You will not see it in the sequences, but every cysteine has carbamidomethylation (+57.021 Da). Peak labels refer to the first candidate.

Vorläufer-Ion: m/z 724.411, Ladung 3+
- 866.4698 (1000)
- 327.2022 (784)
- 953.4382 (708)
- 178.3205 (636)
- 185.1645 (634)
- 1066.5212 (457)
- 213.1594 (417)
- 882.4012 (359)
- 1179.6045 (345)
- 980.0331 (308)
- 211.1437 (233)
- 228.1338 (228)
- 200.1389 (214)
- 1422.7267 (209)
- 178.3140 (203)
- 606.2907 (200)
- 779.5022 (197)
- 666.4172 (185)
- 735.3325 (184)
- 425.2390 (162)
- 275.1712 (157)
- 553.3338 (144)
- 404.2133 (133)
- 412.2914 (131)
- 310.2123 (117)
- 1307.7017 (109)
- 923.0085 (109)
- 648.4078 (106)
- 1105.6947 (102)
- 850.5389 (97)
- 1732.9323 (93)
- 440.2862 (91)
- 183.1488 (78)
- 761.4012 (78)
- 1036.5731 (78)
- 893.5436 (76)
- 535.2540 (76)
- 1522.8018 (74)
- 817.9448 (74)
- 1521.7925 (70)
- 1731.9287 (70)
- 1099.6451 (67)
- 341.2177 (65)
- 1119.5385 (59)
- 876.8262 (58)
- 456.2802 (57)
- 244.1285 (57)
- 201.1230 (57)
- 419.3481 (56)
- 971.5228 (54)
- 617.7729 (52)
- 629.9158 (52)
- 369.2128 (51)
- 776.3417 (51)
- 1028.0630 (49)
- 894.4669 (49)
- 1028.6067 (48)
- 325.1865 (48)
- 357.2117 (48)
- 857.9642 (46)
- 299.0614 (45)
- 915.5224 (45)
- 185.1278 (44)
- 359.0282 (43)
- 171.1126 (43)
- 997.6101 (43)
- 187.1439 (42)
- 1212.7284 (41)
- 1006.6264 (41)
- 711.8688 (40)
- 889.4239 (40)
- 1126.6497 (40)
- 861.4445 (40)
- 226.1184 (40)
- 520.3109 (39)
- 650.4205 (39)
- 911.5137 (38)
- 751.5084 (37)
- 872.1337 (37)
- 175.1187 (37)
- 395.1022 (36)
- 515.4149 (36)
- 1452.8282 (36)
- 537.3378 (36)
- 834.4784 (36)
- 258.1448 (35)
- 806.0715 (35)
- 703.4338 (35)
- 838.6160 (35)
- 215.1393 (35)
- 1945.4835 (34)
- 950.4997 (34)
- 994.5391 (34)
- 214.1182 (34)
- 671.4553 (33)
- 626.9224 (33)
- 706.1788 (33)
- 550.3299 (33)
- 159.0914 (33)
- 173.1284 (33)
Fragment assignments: y3 +GAK = 275.17; y4 +E = 404.21; y5 +M = 535.25; y6 +A = 606.29; y7 +E = 735.33; y8 +F = 882.40; y9 +A = 953.44; y10 +I = 1066.52; y11 +L = 1179.60; y12 +K = 1307.70; y13 +D = 1422.73; y13^2+ = 711.87; y14 +V = 1521.79; y14^2+ = 761.40; y15^2+ +L = 817.94; y16 +P = 1731.93; y16^2+ = 866.47; y17^2+ +L = 923.01; y18^2+ +N = 980.03; y19^2+ +L = 1036.57; b2 +VL = 213.16; b3 +N = 327.20; b4 +L = 440.29; b5 +P = 537.34; b6 +L = 650.42; b10 = 1105.69; y2-H2O = 200.14; y2-NH3 = 201.12; y3-NH3 = 258.14; y16-NH3^2+ = 857.96; y18-NH3^2+ = 971.52; y19-NH3^2+ = 1028.06; b5-NH3 = 520.31; a2 = 185.16; a4 = 412.29; LP-CO internal = 183.15; IA internal = 185.13; LP internal = 211.14; LN internal = 228.13; DK internal = 244.13; PLV internal = 310.21; NLP internal = 325.19; LNL internal = 341.22; DKL internal = 357.21; PLVD internal = 425.24; LVDK internal = 456.28; PLVDK internal = 553.33; PLVDKL internal = 666.42; y14 isotope = 1522.80; y16 isotope = 1732.93
Peptide: VLNLPLVDKLIAFEAMEGAK - secure
Monoisotopic mass: 2170.2072 Da
Share of listed intensity explained: 74%
Bond coverage: 17 of 19
Neutral mass: 2170.211 Da
Order not fixed by the main ion series: G18-K20

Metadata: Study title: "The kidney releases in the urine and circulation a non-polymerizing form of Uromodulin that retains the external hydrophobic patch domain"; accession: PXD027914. Sample details: organism: Homo sapiens; method: Orbitrap Fusion Lumos, trypsin digest, EThcD. Proteins were proteolysed with trypsin. Frag. method: HCD.